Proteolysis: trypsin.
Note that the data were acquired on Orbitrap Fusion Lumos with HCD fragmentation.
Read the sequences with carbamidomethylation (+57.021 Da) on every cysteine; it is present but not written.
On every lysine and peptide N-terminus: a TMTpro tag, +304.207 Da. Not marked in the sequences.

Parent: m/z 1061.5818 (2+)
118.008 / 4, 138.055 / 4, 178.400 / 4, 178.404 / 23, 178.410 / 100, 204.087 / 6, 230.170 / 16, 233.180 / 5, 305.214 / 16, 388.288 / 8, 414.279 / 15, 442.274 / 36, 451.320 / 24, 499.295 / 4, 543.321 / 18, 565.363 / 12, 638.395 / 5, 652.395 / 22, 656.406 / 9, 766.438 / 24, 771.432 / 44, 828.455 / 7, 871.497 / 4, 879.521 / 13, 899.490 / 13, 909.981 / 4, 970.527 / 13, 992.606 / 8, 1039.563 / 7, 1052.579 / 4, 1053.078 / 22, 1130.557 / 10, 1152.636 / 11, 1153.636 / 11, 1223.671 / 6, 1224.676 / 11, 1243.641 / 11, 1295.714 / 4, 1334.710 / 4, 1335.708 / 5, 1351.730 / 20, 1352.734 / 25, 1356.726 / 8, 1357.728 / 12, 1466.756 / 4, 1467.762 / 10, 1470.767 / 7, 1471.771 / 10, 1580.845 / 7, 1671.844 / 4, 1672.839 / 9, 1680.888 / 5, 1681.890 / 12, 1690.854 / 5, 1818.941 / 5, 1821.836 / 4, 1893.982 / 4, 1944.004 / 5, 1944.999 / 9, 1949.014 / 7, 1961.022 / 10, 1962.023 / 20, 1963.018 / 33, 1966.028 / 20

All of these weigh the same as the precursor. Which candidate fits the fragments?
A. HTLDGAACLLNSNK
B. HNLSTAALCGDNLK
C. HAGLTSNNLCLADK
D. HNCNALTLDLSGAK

Which one? A, HTLDGAACLLNSNK.

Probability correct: 0.99
Ions assigned: tag ion 305.214, a1+ 414.279, b1+ 442.274, y1+ 451.320, b2+ 543.321, y2+ 565.363, b3-H2O+ 638.395, y3+ 652.395, b3+ 656.406, y4+ 766.438, b4+ 771.432, b5+ 828.455, a6+ 871.497, y5+ 879.521, b6+ 899.490, b7+ 970.527, y6+ 992.606, precursor-H2O++ 1052.579, precursor-NH3++ 1053.078, b8+ 1130.557, y7+ 1152.636, y7+ isotope 1153.636, y8+ 1223.671, b9+ 1243.641, y10-NH3+ 1334.710, y10-NH3+ isotope 1335.708, y10+ 1351.730, y10+ isotope 1352.734, b10+ 1356.726, b10+ isotope 1357.728, y11+ 1466.756, b11+ 1470.767, b11+ isotope 1471.771, b13+ 1671.844, y13+ 1680.888